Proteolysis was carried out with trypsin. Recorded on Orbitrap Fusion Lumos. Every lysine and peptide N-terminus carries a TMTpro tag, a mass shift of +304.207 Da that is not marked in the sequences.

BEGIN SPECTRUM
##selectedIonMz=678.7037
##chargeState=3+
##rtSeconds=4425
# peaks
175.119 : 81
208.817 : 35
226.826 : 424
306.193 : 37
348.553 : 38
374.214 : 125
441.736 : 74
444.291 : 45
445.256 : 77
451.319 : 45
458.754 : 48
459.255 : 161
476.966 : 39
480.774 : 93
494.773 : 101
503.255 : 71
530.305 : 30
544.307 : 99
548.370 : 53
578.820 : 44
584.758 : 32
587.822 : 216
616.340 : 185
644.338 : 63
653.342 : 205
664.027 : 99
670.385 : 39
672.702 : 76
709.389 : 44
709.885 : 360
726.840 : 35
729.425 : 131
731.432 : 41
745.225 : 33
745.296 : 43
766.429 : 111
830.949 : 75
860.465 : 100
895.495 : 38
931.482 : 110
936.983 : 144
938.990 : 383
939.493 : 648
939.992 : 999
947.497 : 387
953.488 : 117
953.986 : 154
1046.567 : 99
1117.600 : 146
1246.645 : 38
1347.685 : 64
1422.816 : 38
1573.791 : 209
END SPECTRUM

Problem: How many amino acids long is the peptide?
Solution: 15 residues.

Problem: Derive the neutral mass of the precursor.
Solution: 2033.089 Da, obtained as 3 × (m/z − 1.00728).

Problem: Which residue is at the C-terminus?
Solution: Arginine, R.

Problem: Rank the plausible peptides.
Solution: RPETEAVSMLLEQAR, 0.99

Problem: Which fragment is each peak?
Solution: 175.119 = y1, 374.214 = y3, 459.255 = b5^2, 494.773 = b6^2, 503.255 = y4, 544.307 = b7^2, 578.820 = b8-H2O^2, 587.822 = b8^2, 616.340 = y5, 644.338 = b9-H2O^2, 653.342 = b9^2, 670.385 = b3-NH3, 672.702 = prec-H2O^3, 709.885 = b10^2, 729.425 = y6, 766.429 = b11^2, 830.949 = b12^2, 860.465 = y7, 947.497 = y8, 1046.567 = y9, 1117.600 = y10, 1246.645 = y11, 1347.685 = y12, 1573.791 = y14

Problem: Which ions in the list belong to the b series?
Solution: b5, b6, b7, b8, b9, b10, b11 and b12.

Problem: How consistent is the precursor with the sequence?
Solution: Taking 678.7039 as the calculated m/z, the error equals -0.4 ppm.